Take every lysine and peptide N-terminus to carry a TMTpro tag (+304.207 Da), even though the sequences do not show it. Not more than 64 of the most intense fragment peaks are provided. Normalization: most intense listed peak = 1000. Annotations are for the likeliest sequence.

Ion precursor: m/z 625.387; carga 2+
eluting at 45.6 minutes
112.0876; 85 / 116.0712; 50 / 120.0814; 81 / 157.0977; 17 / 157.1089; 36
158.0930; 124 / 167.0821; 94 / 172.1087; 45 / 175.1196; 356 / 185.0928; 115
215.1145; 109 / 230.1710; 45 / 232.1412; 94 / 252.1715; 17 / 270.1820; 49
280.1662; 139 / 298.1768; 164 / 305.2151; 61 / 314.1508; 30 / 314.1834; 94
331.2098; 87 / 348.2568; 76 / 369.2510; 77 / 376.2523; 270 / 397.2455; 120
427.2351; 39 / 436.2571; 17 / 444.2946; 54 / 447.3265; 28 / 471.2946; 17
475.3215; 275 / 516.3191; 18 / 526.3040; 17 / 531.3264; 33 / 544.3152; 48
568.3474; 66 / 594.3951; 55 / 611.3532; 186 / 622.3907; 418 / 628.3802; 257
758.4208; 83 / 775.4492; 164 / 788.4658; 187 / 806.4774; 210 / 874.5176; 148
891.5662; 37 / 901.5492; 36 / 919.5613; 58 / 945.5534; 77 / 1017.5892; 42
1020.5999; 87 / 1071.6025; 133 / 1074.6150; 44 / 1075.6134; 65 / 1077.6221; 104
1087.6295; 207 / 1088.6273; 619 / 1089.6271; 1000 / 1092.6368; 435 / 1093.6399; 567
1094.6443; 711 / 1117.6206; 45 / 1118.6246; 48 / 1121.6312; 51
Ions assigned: nothing assigned
Candidate peptides: no reliable match

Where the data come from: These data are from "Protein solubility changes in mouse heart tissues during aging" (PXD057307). This one is from Mus musculus. Experimental condition: material: heart tissue; fraction: 31. Digestion protease: trypsin. Precursors were fragmented using HCD; instrument: Q Exactive HF.